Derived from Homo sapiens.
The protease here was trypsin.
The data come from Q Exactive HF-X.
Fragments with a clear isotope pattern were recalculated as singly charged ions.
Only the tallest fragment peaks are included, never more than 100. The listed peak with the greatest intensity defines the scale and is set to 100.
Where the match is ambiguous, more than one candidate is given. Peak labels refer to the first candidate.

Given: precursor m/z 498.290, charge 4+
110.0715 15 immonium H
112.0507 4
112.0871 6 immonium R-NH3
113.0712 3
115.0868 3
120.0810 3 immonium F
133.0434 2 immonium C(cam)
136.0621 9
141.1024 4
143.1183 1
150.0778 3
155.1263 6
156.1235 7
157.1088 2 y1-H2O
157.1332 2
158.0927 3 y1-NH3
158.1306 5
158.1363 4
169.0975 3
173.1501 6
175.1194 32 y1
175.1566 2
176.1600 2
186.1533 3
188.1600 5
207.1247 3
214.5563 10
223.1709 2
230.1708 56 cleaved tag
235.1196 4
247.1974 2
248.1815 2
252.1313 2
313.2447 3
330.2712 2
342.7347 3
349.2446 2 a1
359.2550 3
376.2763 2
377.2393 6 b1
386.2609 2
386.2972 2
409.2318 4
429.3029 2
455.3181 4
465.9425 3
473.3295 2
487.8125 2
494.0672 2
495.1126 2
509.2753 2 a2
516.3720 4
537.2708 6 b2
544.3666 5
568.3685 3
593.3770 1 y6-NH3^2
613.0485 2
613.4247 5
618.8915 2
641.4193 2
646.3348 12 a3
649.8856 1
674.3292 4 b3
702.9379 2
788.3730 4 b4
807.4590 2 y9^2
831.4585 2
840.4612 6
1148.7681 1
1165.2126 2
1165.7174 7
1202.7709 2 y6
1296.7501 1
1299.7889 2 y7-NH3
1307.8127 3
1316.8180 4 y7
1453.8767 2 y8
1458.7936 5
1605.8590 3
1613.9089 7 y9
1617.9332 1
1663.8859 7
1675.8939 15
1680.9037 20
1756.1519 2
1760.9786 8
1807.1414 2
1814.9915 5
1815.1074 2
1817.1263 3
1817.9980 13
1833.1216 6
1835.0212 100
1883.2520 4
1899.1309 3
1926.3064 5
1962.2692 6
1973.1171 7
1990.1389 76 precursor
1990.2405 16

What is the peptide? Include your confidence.
1) (tmt)-FC(cam)HNNK(tmt)K(tmt)AQR - 99%

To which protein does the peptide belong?
Eukaryotic translation initiation factor 5 (EIF5, P55010), residues 303 to 312.